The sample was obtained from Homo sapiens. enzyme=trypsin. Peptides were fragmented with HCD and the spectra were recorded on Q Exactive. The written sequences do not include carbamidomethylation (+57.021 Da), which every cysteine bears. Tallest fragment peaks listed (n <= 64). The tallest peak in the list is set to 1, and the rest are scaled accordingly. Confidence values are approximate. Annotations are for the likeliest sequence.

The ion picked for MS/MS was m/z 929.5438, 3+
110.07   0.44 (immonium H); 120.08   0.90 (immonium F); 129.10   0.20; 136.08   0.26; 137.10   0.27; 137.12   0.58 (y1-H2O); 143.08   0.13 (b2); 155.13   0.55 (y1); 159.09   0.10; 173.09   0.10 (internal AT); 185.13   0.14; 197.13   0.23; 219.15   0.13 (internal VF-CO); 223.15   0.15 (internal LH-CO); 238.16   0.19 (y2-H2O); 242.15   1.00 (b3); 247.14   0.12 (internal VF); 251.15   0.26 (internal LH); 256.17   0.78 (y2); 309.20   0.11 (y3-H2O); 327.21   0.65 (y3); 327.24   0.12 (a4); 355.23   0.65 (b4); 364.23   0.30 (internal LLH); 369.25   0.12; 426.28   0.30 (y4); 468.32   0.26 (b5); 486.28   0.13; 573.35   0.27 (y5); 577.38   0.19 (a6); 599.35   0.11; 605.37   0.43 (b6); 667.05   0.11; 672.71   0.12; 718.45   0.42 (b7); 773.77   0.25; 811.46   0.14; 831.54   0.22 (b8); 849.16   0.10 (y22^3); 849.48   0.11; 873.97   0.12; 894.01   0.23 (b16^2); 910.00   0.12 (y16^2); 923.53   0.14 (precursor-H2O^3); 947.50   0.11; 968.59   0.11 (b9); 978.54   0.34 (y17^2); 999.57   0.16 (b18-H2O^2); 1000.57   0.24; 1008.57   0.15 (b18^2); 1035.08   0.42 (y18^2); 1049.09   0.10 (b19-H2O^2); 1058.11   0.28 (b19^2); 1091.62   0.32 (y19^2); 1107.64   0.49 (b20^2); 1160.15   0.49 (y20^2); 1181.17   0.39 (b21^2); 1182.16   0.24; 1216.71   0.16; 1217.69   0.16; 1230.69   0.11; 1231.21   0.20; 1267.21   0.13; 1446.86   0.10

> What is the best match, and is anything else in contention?
AAVLLHLLHNVVR(+10.01)PQDQTVVFVATK(+8.01)
P(correct): 99%